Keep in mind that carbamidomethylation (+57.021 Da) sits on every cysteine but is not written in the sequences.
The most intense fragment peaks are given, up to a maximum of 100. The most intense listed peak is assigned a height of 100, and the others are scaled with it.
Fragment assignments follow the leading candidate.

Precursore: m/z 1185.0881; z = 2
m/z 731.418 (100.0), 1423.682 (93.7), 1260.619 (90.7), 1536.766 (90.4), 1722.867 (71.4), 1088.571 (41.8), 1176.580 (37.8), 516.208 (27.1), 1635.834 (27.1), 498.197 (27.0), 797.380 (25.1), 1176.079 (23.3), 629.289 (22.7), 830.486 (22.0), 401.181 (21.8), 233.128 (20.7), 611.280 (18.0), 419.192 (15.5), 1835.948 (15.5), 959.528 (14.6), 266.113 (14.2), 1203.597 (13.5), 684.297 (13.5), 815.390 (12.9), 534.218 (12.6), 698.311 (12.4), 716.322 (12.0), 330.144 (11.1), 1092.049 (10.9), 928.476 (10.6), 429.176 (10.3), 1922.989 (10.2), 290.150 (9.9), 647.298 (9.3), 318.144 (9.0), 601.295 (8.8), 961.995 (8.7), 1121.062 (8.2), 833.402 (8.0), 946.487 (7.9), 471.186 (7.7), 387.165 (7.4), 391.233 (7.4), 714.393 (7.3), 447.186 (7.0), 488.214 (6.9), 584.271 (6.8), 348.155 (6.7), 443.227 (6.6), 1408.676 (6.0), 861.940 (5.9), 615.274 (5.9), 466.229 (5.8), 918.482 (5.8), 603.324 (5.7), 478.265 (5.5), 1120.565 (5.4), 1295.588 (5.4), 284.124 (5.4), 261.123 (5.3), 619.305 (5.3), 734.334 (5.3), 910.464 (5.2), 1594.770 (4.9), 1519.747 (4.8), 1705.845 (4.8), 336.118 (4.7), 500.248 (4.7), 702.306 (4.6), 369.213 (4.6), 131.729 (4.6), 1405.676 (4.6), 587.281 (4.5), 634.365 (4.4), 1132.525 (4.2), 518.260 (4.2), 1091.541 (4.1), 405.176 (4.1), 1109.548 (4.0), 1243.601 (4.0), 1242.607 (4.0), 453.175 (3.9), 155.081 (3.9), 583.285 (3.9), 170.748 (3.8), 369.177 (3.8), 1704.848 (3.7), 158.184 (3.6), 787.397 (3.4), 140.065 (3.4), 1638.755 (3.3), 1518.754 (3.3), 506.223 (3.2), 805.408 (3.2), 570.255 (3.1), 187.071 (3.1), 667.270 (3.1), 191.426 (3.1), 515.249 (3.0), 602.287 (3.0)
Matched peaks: {"y3 +PFK": 391.233, "y4 +S": 478.265, "y5 +R": 634.365, "y6 +P": 731.418, "y7 +V": 830.486, "y8 +E": 959.528, "y9 +E": 1088.571, "y10 +D": 1203.597, "y11 +G": 1260.619, "y12 +Y": 1423.682, "y13 +L": 1536.766, "y14 +V": 1635.834, "y15 +S": 1722.867, "y15^2": 861.940, "y16 +I": 1835.948, "y16^2": 918.482, "y17 +S": 1922.989, "y17^2": 961.995, "y19^2 +PY": 1092.049, "y20^2 +G": 1120.565, "b2 +EG": 187.071, "b3 +P": 284.124, "b4 +Y": 447.186, "b5 +S": 534.218, "b6 +I": 647.298, "b7 +S": 734.334, "b8 +V": 833.402, "b9 +L": 946.487, "b10 +Y": 1109.548, "b15": 1638.755, "y6-NH3": 714.393, "y11-H2O": 1242.607, "y11-NH3": 1243.601, "y12-H2O": 1405.676, "y13-H2O": 1518.754, "y13-NH3": 1519.747, "y15-H2O": 1704.848, "y15-NH3": 1705.845, "b3-H2O": 266.113, "b4-H2O": 429.176, "b5-H2O": 516.208, "b6-H2O": 629.289, "b7-H2O": 716.322, "b8-H2O": 815.390, "b9-H2O": 928.476, "b10-H2O": 1091.541, "a4": 419.192, "a5": 506.223, "a6": 619.305, "a8": 805.408, "prec-H2O^2": 1176.079, "prec-NH3^2": 1176.580, "internal GP": 155.081, "internal PY-CO": 233.128, "internal PY": 261.123, "internal GPY": 318.144, "internal PYS-H2O": 330.144, "internal YGD": 336.118, "internal PYS": 348.155, "internal GPYS": 405.176, "y20^2 M+1": 1121.062}
Putative peptide: EGPYSISVLYGDEEVPRSPFK, probability 99%
Molecular formula: C108H161N25O35; Precursor mass error: +1.2 ppm; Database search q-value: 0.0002; Source protein: Filamin-A (FLNA, P21333); Protein's organism: Homo sapiens

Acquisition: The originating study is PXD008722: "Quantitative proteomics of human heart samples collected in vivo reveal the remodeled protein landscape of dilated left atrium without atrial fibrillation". Species sampled: Homo sapiens. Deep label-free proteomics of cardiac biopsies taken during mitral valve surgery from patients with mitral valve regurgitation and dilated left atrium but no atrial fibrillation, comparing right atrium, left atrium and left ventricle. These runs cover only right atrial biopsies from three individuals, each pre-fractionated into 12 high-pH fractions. Sample conditions: material: right atrium biopsy; clinical group: mitral valve regurgitation; fraction: 8. Proteins were proteolysed with trypsin. Instrument: Q Exactive (fragmentation by HCD).